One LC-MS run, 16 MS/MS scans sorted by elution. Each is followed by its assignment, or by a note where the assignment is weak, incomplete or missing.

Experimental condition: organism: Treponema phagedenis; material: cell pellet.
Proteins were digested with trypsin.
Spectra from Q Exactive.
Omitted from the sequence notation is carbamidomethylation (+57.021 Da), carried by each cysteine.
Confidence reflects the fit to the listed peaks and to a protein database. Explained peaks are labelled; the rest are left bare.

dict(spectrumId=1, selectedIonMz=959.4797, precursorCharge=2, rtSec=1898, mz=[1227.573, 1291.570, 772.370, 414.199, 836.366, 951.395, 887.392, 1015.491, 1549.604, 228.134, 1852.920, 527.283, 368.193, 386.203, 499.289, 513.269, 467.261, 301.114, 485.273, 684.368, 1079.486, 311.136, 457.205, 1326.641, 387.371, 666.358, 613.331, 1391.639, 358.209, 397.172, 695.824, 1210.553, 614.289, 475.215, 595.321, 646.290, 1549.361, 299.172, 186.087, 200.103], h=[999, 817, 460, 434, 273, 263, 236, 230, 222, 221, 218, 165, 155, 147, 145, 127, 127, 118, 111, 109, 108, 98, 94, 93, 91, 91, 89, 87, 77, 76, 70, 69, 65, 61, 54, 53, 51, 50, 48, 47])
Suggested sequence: no confident match

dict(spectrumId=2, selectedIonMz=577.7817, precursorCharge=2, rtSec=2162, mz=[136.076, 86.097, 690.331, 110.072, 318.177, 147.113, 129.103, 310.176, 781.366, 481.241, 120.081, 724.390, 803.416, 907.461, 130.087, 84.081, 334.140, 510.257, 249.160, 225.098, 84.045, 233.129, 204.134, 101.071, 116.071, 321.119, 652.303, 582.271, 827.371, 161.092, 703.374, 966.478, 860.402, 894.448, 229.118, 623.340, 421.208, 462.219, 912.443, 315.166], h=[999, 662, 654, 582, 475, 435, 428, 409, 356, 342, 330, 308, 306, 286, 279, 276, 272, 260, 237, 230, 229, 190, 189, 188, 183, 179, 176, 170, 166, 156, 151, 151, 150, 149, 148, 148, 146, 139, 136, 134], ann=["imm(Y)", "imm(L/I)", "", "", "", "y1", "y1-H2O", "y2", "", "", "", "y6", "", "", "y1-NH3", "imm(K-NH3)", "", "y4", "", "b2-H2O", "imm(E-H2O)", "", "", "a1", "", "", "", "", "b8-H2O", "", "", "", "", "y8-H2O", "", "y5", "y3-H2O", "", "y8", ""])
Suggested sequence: QNGMTLAEYK - 95%

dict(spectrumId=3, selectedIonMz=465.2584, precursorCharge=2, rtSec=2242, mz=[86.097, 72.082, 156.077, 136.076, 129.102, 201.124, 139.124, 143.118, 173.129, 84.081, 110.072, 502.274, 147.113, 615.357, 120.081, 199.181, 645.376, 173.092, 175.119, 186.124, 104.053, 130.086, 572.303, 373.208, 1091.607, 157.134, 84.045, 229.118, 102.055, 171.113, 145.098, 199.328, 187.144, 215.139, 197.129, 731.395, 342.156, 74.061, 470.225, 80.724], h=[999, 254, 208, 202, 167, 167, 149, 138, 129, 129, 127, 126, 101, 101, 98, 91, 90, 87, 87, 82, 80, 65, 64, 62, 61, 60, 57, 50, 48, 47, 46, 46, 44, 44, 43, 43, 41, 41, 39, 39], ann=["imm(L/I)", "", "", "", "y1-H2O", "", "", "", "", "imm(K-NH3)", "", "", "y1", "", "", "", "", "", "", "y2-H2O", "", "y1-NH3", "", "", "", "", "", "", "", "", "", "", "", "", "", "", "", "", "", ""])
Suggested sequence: SSPLLGGNGK - 45%

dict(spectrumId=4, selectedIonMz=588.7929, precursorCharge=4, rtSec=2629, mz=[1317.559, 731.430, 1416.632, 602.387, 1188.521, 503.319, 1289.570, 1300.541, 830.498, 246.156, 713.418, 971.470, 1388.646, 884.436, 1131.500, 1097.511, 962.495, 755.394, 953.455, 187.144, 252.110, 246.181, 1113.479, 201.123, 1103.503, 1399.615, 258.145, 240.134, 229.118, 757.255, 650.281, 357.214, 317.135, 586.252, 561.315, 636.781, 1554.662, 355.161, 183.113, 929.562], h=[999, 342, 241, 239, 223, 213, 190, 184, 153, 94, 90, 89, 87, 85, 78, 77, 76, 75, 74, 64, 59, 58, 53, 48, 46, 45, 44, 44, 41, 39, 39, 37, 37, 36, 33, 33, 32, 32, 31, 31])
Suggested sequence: unassigned

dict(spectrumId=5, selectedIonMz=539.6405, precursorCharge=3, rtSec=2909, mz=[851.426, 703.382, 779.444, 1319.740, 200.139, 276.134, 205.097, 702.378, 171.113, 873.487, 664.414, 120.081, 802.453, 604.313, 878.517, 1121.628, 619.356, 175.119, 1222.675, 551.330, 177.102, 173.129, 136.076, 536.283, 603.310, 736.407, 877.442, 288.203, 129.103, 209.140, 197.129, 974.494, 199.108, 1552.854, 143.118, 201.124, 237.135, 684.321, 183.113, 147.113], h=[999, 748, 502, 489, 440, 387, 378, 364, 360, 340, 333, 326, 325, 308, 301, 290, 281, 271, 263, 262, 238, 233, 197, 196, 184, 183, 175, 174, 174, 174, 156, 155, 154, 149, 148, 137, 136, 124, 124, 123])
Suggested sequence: no confident match

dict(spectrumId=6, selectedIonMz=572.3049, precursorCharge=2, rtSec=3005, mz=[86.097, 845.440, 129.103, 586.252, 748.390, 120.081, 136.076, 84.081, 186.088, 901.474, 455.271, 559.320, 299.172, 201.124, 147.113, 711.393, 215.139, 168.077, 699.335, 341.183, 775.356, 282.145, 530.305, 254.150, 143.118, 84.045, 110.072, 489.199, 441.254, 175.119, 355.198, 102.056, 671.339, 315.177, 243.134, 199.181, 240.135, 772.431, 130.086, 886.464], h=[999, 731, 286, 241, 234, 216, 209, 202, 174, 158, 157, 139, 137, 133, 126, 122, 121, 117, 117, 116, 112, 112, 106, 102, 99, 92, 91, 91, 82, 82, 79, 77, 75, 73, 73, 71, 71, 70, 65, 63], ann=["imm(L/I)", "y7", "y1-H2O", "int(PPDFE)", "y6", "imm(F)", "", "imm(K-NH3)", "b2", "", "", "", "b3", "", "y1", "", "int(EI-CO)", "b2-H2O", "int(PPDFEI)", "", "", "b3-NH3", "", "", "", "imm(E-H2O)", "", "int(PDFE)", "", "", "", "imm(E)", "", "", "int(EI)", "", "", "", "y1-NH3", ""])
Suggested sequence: QGIPPDFEIK - 75%

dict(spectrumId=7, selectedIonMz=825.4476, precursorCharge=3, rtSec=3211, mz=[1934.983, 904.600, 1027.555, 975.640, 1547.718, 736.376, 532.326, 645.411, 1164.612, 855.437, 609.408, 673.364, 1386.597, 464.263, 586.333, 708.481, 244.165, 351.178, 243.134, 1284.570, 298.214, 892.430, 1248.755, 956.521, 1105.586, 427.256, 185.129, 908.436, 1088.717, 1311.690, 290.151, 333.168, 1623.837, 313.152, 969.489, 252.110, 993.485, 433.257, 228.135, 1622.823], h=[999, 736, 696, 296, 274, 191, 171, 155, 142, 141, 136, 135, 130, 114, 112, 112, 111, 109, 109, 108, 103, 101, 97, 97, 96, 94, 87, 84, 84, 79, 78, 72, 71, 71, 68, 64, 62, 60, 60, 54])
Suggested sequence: no reliable match

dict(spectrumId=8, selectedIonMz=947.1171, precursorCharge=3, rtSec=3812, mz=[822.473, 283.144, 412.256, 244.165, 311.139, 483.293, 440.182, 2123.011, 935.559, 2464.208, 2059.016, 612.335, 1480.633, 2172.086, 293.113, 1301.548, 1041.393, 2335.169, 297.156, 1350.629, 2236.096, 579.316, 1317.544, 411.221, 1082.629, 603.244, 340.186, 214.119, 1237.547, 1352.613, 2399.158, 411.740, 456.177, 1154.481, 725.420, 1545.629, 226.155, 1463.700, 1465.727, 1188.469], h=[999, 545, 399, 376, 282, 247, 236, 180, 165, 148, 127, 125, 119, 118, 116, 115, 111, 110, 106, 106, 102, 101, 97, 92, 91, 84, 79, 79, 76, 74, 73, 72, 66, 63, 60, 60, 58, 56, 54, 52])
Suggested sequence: not identified
Several fragments fit a peptide of similar m/z: FYEYIYDRDSQM[+15.9949]EFLPIEAPAPK [z=3] - 244.165 (y2); 311.139 (b2); 412.256 (y4); 440.182 (b3); 483.293 (y5); 603.244 (b4); 612.335 (y6); 725.420 (y7); 822.473 (y8); 935.559 (y9); 1082.629 (y10); 1480.633 (b11); 2123.011 (y18); 2236.096 (y19); 2399.158 (y20)

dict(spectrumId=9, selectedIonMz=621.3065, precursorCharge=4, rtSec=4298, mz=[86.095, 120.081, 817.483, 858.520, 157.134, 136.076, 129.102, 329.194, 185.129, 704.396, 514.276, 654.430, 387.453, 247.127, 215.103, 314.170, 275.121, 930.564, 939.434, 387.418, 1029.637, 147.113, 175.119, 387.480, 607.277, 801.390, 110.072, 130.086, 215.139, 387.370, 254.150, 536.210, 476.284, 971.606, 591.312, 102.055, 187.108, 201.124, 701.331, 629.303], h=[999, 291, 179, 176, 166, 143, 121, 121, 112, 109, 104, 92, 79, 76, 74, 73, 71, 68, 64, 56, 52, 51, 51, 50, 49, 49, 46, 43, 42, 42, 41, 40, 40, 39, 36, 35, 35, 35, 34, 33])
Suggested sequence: not identified

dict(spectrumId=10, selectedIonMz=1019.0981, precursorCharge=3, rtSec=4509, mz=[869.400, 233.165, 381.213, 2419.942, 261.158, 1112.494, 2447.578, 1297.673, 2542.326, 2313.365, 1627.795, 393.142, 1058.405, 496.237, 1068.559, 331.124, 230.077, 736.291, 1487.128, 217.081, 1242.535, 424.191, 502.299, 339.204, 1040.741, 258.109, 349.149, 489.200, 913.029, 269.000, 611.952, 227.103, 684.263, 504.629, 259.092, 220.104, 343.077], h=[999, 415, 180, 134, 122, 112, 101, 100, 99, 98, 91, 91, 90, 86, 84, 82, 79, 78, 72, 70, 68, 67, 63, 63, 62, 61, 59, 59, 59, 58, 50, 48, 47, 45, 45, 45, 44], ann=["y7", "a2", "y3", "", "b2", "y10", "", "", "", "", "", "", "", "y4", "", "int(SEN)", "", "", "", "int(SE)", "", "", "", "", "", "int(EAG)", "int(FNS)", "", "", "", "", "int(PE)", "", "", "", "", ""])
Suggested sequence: FISENMMEFFNSAEHEAGDPEFDYAK - 60%

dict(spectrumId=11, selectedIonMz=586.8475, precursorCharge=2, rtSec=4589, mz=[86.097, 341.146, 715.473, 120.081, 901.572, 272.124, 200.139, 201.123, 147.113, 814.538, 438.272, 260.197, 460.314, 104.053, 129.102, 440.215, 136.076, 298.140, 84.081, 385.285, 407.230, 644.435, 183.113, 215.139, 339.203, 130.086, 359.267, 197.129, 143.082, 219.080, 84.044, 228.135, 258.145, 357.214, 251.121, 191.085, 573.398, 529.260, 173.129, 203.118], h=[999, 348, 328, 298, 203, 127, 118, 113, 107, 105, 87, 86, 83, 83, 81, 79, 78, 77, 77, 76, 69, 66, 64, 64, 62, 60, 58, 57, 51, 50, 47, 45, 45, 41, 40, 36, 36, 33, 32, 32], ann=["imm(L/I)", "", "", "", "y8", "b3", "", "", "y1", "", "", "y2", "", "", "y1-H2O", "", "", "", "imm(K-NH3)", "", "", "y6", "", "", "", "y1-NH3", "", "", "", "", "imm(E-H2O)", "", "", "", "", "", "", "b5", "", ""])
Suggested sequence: VDGKESLALIK - 50%

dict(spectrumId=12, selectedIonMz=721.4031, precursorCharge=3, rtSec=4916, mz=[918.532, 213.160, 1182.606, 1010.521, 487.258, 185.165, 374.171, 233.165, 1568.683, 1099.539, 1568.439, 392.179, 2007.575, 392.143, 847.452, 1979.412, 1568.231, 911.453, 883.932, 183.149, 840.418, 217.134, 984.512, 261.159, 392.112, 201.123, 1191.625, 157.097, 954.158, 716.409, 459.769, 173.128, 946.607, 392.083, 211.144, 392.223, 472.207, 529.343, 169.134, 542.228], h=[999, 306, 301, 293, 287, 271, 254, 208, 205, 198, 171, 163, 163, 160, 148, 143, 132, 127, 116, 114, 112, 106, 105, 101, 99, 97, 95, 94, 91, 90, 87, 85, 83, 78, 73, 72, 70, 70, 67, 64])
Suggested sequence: unassigned

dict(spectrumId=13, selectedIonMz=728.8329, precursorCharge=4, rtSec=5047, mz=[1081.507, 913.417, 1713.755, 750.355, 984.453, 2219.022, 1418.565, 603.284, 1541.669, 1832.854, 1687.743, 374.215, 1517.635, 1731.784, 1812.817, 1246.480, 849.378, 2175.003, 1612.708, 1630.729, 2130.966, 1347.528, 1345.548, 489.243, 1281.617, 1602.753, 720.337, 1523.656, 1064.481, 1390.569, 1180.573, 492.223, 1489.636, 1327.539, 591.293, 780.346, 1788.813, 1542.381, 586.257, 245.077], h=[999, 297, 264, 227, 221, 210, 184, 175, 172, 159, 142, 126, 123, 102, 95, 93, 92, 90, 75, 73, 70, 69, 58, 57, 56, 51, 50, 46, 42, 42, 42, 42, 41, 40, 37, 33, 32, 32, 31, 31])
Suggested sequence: unknown

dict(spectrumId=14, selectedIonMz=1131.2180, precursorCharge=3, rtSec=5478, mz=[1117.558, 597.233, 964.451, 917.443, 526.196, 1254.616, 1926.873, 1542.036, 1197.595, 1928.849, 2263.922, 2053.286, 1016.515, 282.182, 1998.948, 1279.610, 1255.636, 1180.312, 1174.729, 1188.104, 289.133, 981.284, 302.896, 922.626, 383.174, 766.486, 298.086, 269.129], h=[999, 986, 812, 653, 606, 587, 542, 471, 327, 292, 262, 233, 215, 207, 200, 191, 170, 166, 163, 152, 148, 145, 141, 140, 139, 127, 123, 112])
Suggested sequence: no peptide assigned

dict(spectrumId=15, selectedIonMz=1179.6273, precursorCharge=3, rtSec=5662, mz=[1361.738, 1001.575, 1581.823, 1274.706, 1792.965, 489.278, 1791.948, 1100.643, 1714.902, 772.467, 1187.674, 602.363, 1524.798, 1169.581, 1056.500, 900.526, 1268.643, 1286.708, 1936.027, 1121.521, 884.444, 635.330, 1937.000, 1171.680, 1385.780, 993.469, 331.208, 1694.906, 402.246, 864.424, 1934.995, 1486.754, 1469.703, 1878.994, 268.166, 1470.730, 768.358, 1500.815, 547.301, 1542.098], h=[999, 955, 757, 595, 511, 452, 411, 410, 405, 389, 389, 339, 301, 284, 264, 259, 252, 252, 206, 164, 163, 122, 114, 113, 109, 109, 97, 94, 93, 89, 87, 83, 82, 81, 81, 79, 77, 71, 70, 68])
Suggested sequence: unidentified

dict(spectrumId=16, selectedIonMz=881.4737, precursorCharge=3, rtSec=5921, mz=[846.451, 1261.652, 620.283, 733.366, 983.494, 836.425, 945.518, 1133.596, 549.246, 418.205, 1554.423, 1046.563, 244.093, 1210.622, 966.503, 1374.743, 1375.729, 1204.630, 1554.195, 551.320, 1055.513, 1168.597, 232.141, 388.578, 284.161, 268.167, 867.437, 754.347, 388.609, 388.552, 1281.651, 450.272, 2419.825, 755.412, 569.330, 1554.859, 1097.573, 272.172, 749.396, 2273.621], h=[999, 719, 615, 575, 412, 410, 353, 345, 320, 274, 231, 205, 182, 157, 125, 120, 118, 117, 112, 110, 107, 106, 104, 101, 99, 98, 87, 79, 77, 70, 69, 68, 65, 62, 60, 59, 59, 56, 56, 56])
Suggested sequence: unidentified
Several fragments fit a peptide of similar m/z: TSLPAVWAGGDIVLGASTVILAMGEGR [z=3] - 232.141 (y2); 418.205 (y4); 549.246 (y5); 569.330 (b6); 620.283 (y6); 733.366 (y7); 755.412 (b7); 846.451 (y8); 945.518 (y9); 1046.563 (y10); 1055.513 (b11); 1133.596 (y11); 1168.597 (b12); 1204.630 (y12); 1261.652 (y13); 1374.743 (y14)